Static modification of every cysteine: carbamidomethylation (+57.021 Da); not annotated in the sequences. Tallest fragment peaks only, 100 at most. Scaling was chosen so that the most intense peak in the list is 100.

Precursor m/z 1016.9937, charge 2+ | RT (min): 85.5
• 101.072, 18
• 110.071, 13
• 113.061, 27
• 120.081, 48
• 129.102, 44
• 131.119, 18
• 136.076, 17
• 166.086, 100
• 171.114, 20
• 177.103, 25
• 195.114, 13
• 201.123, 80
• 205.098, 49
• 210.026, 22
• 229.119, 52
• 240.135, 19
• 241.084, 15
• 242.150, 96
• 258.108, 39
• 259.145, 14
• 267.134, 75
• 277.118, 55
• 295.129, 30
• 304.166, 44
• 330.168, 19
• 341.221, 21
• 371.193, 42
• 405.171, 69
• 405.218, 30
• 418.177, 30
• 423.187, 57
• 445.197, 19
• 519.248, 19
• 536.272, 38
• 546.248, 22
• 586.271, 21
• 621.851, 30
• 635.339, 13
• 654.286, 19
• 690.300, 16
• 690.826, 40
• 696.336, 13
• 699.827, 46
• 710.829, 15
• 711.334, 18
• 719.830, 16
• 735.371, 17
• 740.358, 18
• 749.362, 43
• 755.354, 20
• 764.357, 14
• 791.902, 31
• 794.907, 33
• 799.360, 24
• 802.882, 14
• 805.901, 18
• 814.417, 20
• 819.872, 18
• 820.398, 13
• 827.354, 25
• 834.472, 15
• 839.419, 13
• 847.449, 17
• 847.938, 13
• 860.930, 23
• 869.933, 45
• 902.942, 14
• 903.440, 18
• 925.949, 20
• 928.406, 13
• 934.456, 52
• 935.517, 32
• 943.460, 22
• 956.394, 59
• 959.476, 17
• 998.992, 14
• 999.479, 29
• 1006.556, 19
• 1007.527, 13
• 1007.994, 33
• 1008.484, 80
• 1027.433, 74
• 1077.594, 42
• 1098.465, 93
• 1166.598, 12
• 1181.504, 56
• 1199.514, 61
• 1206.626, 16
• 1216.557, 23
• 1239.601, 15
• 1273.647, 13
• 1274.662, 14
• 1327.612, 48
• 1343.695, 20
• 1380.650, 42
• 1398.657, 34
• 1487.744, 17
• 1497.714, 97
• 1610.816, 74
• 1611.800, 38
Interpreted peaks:
- y1 +F, 166.086
- y2 +E, 295.129
- y3 +Q, 423.187
- y4 +L, 536.272
- y5 +V, 635.339
- y7 +KA, 834.472
- y8 +T, 935.517
- y9 +A, 1006.556
- y10 +A, 1077.594
- y11 +E, 1206.626
- y12 +H, 1343.695
- y14 +GS, 1487.744
- y15++ +T, 794.907
- y17++ +TD, 902.942
- y18++ +L, 959.476
- b2 +DL, 229.119
- b3 +T, 330.168
- b4 +D, 445.197
- b5 +T, 546.248
- b7 +GS, 690.300
- b8 +H, 827.354
- b9 +E, 956.394
- b10 +A, 1027.433
- b11 +A, 1098.465
- b12 +T, 1199.514
- b13 +K, 1327.612
- b14 +A, 1398.657
- b14++, 699.827
- b15 +V, 1497.714
- b15++, 749.362
- b16 +L, 1610.816
- b16++, 805.901
- b17++ +Q, 869.933
- b18++ +E, 934.456
- y2-H2O, 277.118
- y3-H2O, 405.171
- y4-NH3, 519.248
- y14-H2O++, 735.371
- b12-H2O, 1181.504
- b14-H2O, 1380.650
- b14-H2O++, 690.826
- b15-H2O++, 740.358
- b17-H2O++, 860.930
- b18-NH3++, 925.949
- a2, 201.123
- a8, 799.360
- a9, 928.406
- prec-H2O++, 1007.994
- prec-NH3++, 1008.484
- internal AV, 171.114
- internal LQ, 242.150
- internal QE, 258.108
- internal VLQ, 341.221
- internal LQE, 371.193
- immonium Q, 101.072
- immonium H, 110.071
- immonium F, 120.081
- y17++ isotope, 903.440
Sequence: DLTDTGSHEAATKAVLQEF, probability 99%
Share of listed intensity explained: 71%
Protein: Dehydrogenase/reductase SDR family member 7 (DHRS7, Q9Y394)
Protein's organism: Homo sapiens
Precursor neutral mass: 2031.973 Da
Stretches of unproven order: G6-S7

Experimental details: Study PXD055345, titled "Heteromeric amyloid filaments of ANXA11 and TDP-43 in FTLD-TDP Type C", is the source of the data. Organism: Homo sapiens. Experimental condition: material: prefrontal cortex, sarkosyl-insoluble filament extract; clinical group: FTLD-TDP type C; extract: sarkosyl-insoluble, chymotrypsin digest; fraction: 3. Proteolysis: chymotrypsin. Which instrument and fragmentation? Q Exactive Plus and HCD.